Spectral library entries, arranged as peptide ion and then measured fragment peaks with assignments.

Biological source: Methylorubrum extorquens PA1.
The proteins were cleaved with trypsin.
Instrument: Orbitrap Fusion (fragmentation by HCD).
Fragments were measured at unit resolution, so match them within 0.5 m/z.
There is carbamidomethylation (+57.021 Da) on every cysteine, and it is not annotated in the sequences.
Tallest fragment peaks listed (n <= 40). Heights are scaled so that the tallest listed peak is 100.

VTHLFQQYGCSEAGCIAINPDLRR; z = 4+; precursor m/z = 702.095
136.12[34] (immonium Y)
157.08[9] (y_1-18)
244.09[14]
359.08[11]
363.71[10] (b_6(2+))
419.36[10]
437.22[9]
478.28[11]
486.96[14]
534.44[11] (y_9(2+))
577.69[11]
598.27[10] (b_5)
615.61[9]
643.03[47] (y_11(2+))
649.97[12]
652.33[18]
678.65[52] (y_12(2+))
679.39[13]
693.46[11]
726.38[14] (b_6)
742.92[11] (y_13(2+))
743.59[12]
745.77[10]
766.34[9]
779.02[18]
785.32[24]
786.62[55] (y_14(2+))
808.95[34]
810.52[9]
832.43[13]
854.63[24] (b_7)
866.55[39] (y_15(2+))
867.55[9]
869.40[11]
874.91[11]
886.15[9] (y_16-18(2+))
895.09[100] (y_16(2+))
896.26[27]
931.85[16]
976.75[28] (y_17(2+))
Match probability: 99%

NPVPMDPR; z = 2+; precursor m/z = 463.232
129.22[4]
169.22[4]
175.11[6] (y_1)
184.20[2]
195.10[5] (b_2-17)
197.26[3]
209.13[2]
212.10[17] (b_2)
213.06[1]
246.14[2]
252.10[9]
254.03[5]
255.15[3]
266.08[2]
272.06[100] (y_2)
273.16[12]
277.07[4]
293.09[4] (b_3-18)
294.11[28] (b_3-17)
295.14[2]
308.08[4] (y_5(2+))
311.14[16] (b_3)
312.17[2]
344.08[14]
357.90[1]
370.05[1]
385.34[1]
425.13[2]
431.12[3]
443.27[2]
544.29[3]
550.37[2]
569.29[2]
615.34[27] (y_5)
616.33[5] (y_5 iso1)
620.26[2]
673.50[2]
674.35[1]
684.47[3]
714.47[1]
Match probability: 99%

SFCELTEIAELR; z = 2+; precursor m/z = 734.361
129.18[22]
133.25[36]
175.13[27] (y_1)
207.19[73] (a_2)
227.05[16]
235.07[25] (b_2)
252.09[29]
272.13[15]
288.29[25] (y_2)
290.09[47]
317.41[22]
375.19[17]
395.12[49] (b_3)
396.23[20]
403.21[36]
417.32[43] (y_3)
433.20[23]
436.96[14]
447.72[17]
488.31[47] (y_4)
592.14[32]
601.41[46] (y_5)
730.51[48] (y_6)
773.79[14]
787.55[21]
831.63[100] (y_7)
832.64[23] (y_7 iso1)
833.90[14]
861.22[16]
882.30[16]
923.85[19]
944.61[38] (y_8)
945.57[27] (y_8 iso1)
957.48[15]
993.59[26]
1038.02[15]
1073.76[34] (y_9)
1097.75[15]
1217.60[19]
1233.73[18] (y_10)
Match probability: 99%

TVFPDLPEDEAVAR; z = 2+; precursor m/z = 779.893
120.16[17] (immonium F)
173.04[28] (a_2)
201.18[46] (b_2)
213.09[24]
230.08[6]
303.06[4]
326.18[28]
348.15[7] (b_3)
360.06[12]
400.15[4]
416.24[6] (y_4)
443.77[13] (y_8(2+))
445.16[11] (b_4)
473.29[7]
500.23[6] (y_9(2+))
597.38[6] (y_11-18(2+))
606.41[53] (y_11(2+))
627.22[7]
628.32[6]
629.29[4]
645.59[5] (a_6)
657.33[5]
660.29[6] (y_6)
661.03[5]
679.96[39] (y_12(2+))
681.17[5]
740.46[5]
789.47[4] (y_7)
831.55[4]
870.84[5]
886.53[100] (y_8)
887.46[19] (y_8 iso1)
944.43[4]
977.66[6]
999.69[13] (y_9)
1077.92[4]
1114.63[12] (y_10)
1115.58[7]
1211.64[27] (y_11)
1212.62[10] (y_11 iso1)
Match probability: 99%

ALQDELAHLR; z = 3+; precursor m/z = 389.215
120.07[18]
129.16[13]
141.12[17]
155.10[13]
156.07[20]
157.07[99] (y_1-18 or a_2)
158.02[16]
175.13[55] (y_1)
183.00[11]
185.10[17] (b_2)
199.10[11]
200.07[16]
201.08[100]
202.13[18]
213.31[14] (y_3(2+))
226.13[15]
227.09[18]
228.10[11]
288.16[22] (y_2)
297.27[100]
305.34[18] (y_5(2+))
319.13[10]
322.29[17]
354.99[24]
361.07[22]
411.40[18]
425.24[33] (y_3)
426.30[13] (y_3 iso1)
451.22[14]
459.79[28]
468.31[61]
469.21[23]
474.02[23]
482.43[47] (y_8-18(2+))
483.23[14]
496.31[55] (y_4)
497.32[19] (y_4 iso1)
609.46[32] (y_5)
738.49[19] (y_6)
853.68[13]
Match probability: 99%